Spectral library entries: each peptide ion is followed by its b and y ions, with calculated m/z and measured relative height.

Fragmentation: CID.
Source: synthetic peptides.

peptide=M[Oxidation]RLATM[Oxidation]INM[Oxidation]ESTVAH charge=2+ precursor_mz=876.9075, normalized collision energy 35
- 304.144,1 b2
- 326.182,6 y3
- 417.228,2 b3
- 425.220,1 b7²⁺
- 427.230,6 y4
- 452.695,1 y8²⁺
- 482.241,1 b8²⁺
- 488.265,8 b4
- 509.237,1 y9²⁺
- 514.262,18 y5
- 555.759,3 b9²⁺
- 582.755,1 y10²⁺
- 589.313,7 b5
- 620.280,16 b10²⁺
- 633.279,1 y11²⁺
- 643.305,6 y6
- 663.796,2 b11²⁺
- 714.320,10 b12²⁺
- 725.339,1 y13²⁺
- 736.348,13 b6
- 763.854,6 b13²⁺
- 790.340,20 y7
- 799.373,39 b14²⁺
- 849.432,23 b7
- 904.383,14 y8
- 963.475,9 b8
- 1017.467,6 y9
- 1110.510,9 b9
- 1164.502,3 y10
- 1239.553,20 b10
- 1265.550,7 y11
- 1326.585,10 b11
- 1336.587,3 y12
- 1427.633,9 b12
- 1449.671,4 y13
- 1526.701,66 b13
- 1597.738,100 b14

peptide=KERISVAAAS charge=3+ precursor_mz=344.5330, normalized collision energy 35
- 106.050,4 y1
- 177.087,1 y2
- 207.627,1 b3²⁺
- 248.124,1 y3
- 258.145,1 b2
- 264.169,1 b4²⁺
- 319.161,1 y4
- 357.219,1 b6²⁺
- 387.727,1 y8²⁺
- 392.737,2 b7²⁺
- 414.246,2 b3
- 418.230,1 y5
- 428.256,15 b8²⁺
- 452.248,1 y9²⁺
- 463.775,100 b9²⁺
- 505.262,1 y6
- 527.330,1 b4
- 614.362,1 b5
- 713.430,1 b6
- 784.468,1 b7
- 855.505,1 b8

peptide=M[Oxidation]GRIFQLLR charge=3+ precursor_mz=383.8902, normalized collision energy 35
- 144.605,1 y2²⁺
- 175.119,6 y1
- 181.086,1 b3²⁺
- 201.147,6 y3²⁺
- 205.064,1 b2
- 237.628,2 b4²⁺
- 265.176,11 y4²⁺
- 288.203,44 y2
- 311.163,24 b5²⁺
- 338.711,9 y5²⁺
- 361.165,13 b3
- 375.192,55 b6²⁺
- 395.253,1 y6²⁺
- 401.287,100 y3
- 431.734,13 b7²⁺
- 473.303,4 y7²⁺
- 474.249,12 b4
- 488.276,1 b8²⁺
- 501.814,55 y8²⁺
- 529.346,54 y4
- 621.318,10 b5
- 676.414,3 y5
- 749.376,6 b6
- 789.498,1 y6
- 862.460,1 b7

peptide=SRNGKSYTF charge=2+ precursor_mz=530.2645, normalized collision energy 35
- 166.086,15 y1
- 244.140,14 b2
- 267.134,70 y2
- 272.154,1 b5²⁺
- 315.670,7 b6²⁺
- 358.183,14 b3
- 397.201,37 b7²⁺
- 408.698,6 y7²⁺
- 415.205,21 b4
- 430.197,74 y3
- 447.725,83 b8²⁺
- 486.749,5 y8²⁺
- 517.229,3 y4
- 543.300,99 b5
- 630.332,21 b6
- 645.324,11 y5
- 702.346,4 y6
- 793.395,100 b7
- 816.389,15 y7
- 894.443,5 b8

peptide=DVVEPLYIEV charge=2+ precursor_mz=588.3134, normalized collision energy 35
- 215.103,100 b2
- 247.129,7 y2
- 314.171,6 b3
- 360.213,24 y3
- 443.214,22 b4
- 523.276,7 y4
- 540.266,2 b5
- 636.360,1 y5
- 653.350,6 b6
- 733.413,25 y6
- 816.414,52 b7
- 862.456,8 y7
- 929.498,30 b8
- 961.524,5 y8
- 1058.540,19 b9
- 1060.593,1 y9

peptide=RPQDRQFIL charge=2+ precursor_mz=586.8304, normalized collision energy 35
- 245.186,4 y2
- 249.127,1 b4²⁺
- 254.161,9 b2
- 327.178,11 b5²⁺
- 338.711,1 y5²⁺
- 382.220,15 b3
- 391.207,14 b6²⁺
- 396.224,1 y6²⁺
- 460.253,1 y7²⁺
- 464.741,32 b7²⁺
- 497.247,95 b4
- 508.780,6 y8²⁺
- 520.313,1 y4
- 521.283,43 b8²⁺
- 653.348,10 b5
- 676.414,100 y5
- 781.406,1 b6
- 791.441,11 y6
- 919.500,6 y7
- 928.475,1 b7
- 1016.552,33 y8
- 1041.559,1 b8

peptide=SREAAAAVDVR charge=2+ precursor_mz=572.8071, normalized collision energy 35
- 175.119,3 y1
- 244.140,1 b2
- 258.132,1 b5²⁺
- 274.187,60 y2
- 280.164,1 y5²⁺
- 329.169,1 b7²⁺
- 373.183,1 b3
- 378.704,1 b8²⁺
- 386.719,1 y8²⁺
- 389.214,1 y3
- 436.217,1 b9²⁺
- 444.220,1 b4
- 488.283,1 y4
- 515.257,1 b5
- 559.320,1 y5
- 586.294,1 b6
- 630.357,1 y6
- 657.331,1 b7
- 701.394,1 y7
- 756.400,1 b8
- 772.431,1 y8
- 871.427,100 b9
- 901.474,2 y9
- 970.495,1 b10

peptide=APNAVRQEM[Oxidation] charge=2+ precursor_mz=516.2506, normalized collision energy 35
- 166.053,35 y1
- 169.097,1 b2
- 283.140,2 b3
- 295.096,1 y2
- 305.177,1 b6²⁺
- 354.177,5 b4
- 369.206,1 b7²⁺
- 423.154,14 y3
- 432.206,3 y7²⁺
- 433.728,19 b8²⁺
- 453.246,4 b5
- 480.732,22 y8²⁺
- 579.255,11 y4
- 609.347,23 b6
- 678.324,11 y5
- 737.405,2 b7
- 749.361,5 y6
- 863.404,6 y7
- 866.448,100 b8
- 960.457,1 y8

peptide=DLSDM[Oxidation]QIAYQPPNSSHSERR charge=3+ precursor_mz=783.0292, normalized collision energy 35
- 229.118,1 b2
- 274.151,1 y4²⁺
- 316.150,1 b3
- 331.220,2 y2
- 342.680,1 y5²⁺
- 386.196,1 y6²⁺
- 429.712,1 y7²⁺
- 431.177,1 b4
- 460.263,1 y3
- 486.734,1 y8²⁺
- 535.260,4 y9²⁺
- 547.295,1 y4
- 578.213,2 b5
- 583.787,100 y10²⁺
- 647.816,17 y11²⁺
- 684.354,1 y5
- 706.271,3 b6
- 729.348,30 y12²⁺
- 764.866,80 y13²⁺
- 771.386,7 y6
- 819.355,7 b7
- 821.408,26 y14²⁺
- 858.418,1 y7
- 885.438,17 y15²⁺
- 890.392,5 b8
- 958.955,18 y16²⁺
- 972.461,1 y8
- 1008.934,1 b18²⁺
- 1016.469,17 y17²⁺
- 1053.456,5 b9
- 1059.985,47 y18²⁺
- 1069.513,1 y9
- 1086.984,1 b19²⁺
- 1116.527,1 y19²⁺
- 1166.566,1 y10
- 1181.514,10 b10
- 1278.567,1 b11
- 1294.625,1 y11
- 1375.620,1 b12
- 1576.695,1 b14
- 1663.727,1 b15

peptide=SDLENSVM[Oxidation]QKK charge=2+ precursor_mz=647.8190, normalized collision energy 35
- 203.066,1 b2
- 275.208,2 y2
- 316.150,6 b3
- 325.189,1 y5²⁺
- 403.266,4 y3
- 425.726,5 y7²⁺
- 445.193,5 b4
- 490.247,9 y8²⁺
- 546.790,100 y9²⁺
- 550.302,12 y4
- 559.236,3 b5
- 574.766,1 b10²⁺
- 604.303,4 y10²⁺
- 736.402,12 y6
- 745.336,2 b7
- 850.445,29 y7
- 892.372,2 b8
- 979.488,11 y8
- 1020.430,2 b9
- 1092.572,1 y9
- 1148.525,3 b10

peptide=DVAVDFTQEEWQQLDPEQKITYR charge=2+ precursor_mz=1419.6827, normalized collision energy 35
- 439.230,2 y3
- 500.235,1 b5
- 552.314,2 y4
- 647.304,1 b6
- 680.409,2 y5
- 695.870,1 y11²⁺
- 748.351,1 b7
- 808.468,6 y6
- 852.939,1 y13²⁺
- 876.410,1 b8
- 917.460,1 y14²⁺
- 937.510,1 y7
- 981.981,1 y15²⁺
- 1005.452,2 b9
- 1034.563,100 y8
- 1046.011,1 y16²⁺
- 1096.535,2 y17²⁺
- 1134.495,4 b10
- 1149.590,11 y9
- 1170.069,16 y18²⁺
- 1200.571,1 b20²⁺
- 1227.582,3 y19²⁺
- 1262.674,5 y10
- 1277.116,1 y20²⁺
- 1320.574,3 b11
- 1332.627,1 b22²⁺
- 1390.733,4 y11
- 1448.633,2 b12
- 1518.791,3 y12
- 1576.691,2 b13
- 1689.776,3 b14
- 1704.870,6 y13
- 1804.802,4 b15
- 1833.913,3 y14
- 1901.855,1 b16
- 1962.956,2 y15

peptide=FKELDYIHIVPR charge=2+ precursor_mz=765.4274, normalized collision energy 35
- 272.172,24 y2
- 276.171,13 b2
- 367.737,1 y6²⁺
- 371.240,40 y3
- 405.213,12 b3
- 449.269,2 y7²⁺
- 455.239,1 b7²⁺
- 484.324,26 y4
- 506.782,1 y8²⁺
- 518.297,10 b4
- 523.769,1 b8²⁺
- 563.324,7 y9²⁺
- 580.311,1 b9²⁺
- 621.383,100 y5
- 627.846,21 y10²⁺
- 629.845,63 b10²⁺
- 633.324,45 b5
- 691.893,14 y11²⁺
- 734.467,59 y6
- 796.388,13 b6
- 897.531,83 y7
- 909.472,49 b7
- 1012.557,56 y8
- 1046.531,25 b8
- 1125.641,40 y9
- 1159.615,64 b9
- 1254.684,58 y10
- 1258.683,53 b10
- 1355.736,3 b11
- 1382.779,2 y11

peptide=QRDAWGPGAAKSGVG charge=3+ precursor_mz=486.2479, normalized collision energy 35
- 143.087,1 b2²⁺
- 175.108,1 y2
- 224.132,1 y5²⁺
- 232.129,1 y3
- 236.119,1 b4²⁺
- 285.167,2 b2
- 295.169,1 y7²⁺
- 319.161,2 y4
- 329.159,3 b5²⁺
- 357.670,9 b6²⁺
- 372.206,100 y9²⁺
- 400.194,2 b3
- 400.717,53 y10²⁺
- 406.196,17 b7²⁺
- 434.707,27 b8²⁺
- 447.256,17 y5
- 470.225,28 b9²⁺
- 471.231,9 b4
- 493.756,1 y11²⁺
- 505.744,11 b10²⁺
- 518.293,35 y6
- 529.275,2 y12²⁺
- 589.330,15 y7
- 613.307,2 b12²⁺
- 641.818,10 b13²⁺
- 646.352,18 y8
- 657.310,33 b5
- 664.839,2 y14²⁺
- 691.352,28 b14²⁺
- 714.332,46 b6
- 743.405,11 y9
- 800.426,3 y10
- 811.385,1 b7
- 868.406,1 b8
- 939.443,1 b9
- 986.505,1 y11
- 1010.480,1 b10
- 1057.542,1 y12

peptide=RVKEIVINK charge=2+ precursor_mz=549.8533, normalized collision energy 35
- 237.158,1 y4²⁺
- 256.177,2 b2
- 257.161,1 b4²⁺
- 261.156,38 y2
- 313.703,1 b5²⁺
- 358.221,1 y6²⁺
- 363.237,5 b6²⁺
- 374.240,24 y3
- 384.272,9 b3
- 419.779,10 b7²⁺
- 422.269,1 y7²⁺
- 471.803,4 y8²⁺
- 473.308,11 y4
- 476.801,22 b8²⁺
- 513.314,16 b4
- 586.392,12 y5
- 626.398,19 b5
- 715.435,2 y6
- 725.467,65 b6
- 838.551,100 b7
- 843.530,2 y7
- 942.598,3 y8
- 952.594,30 b8